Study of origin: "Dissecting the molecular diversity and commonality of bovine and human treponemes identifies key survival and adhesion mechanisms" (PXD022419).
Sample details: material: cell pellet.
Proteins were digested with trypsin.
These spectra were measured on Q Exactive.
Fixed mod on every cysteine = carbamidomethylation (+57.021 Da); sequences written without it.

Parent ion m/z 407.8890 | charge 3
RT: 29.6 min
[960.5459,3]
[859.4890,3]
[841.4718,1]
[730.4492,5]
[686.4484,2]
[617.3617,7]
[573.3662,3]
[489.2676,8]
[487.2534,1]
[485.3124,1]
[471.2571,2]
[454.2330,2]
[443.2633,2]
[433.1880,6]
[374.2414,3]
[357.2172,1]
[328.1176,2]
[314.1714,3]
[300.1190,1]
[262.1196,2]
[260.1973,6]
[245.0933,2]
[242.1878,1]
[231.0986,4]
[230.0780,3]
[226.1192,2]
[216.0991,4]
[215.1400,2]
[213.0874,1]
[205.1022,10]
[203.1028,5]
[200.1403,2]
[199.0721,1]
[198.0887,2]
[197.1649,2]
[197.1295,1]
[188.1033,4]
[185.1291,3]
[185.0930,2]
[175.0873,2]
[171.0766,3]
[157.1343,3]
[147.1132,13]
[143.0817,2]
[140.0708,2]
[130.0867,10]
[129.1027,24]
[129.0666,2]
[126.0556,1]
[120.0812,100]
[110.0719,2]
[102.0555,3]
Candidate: FNTEIKDNIK - secure, 99%
PTMs: none | Error: +4.1 ppm | Intensity explained: 77% | Bond coverage: 8 of 9 | Precursor neutral mass: 1220.645 Da | Order not shown by the fragments: F1-N2
Annotation:
| m/z | ion |
|---|---|
| 102.0555 | imm E |
| 120.0812 | imm F |
| 129.1027 | y1-18 |
| 130.0867 | y1-17 |
| 147.1132 | y1 |
| 188.1033 | internal NT-28 |
| 198.0887 | internal NT-18 |
| 203.1028 | internal TE-28 |
| 213.0874 | internal TE-18 |
| 216.0991 | internal NT |
| 230.0780 | internal DN |
| 231.0986 | internal TE |
| 242.1878 | y2-18 |
| 245.0933 | b2-17 |
| 260.1973 | y2 |
| 262.1196 | b2 |
| 357.2172 | y3-17 |
| 374.2414 | y3 |
| 471.2571 | y4-18 |
| 489.2676 | y4 |
| 617.3617 | y5 |
| 730.4492 | y6 |
| 841.4718 | y7-18 |
| 859.4890 | y7 |
| 960.5459 | y8 |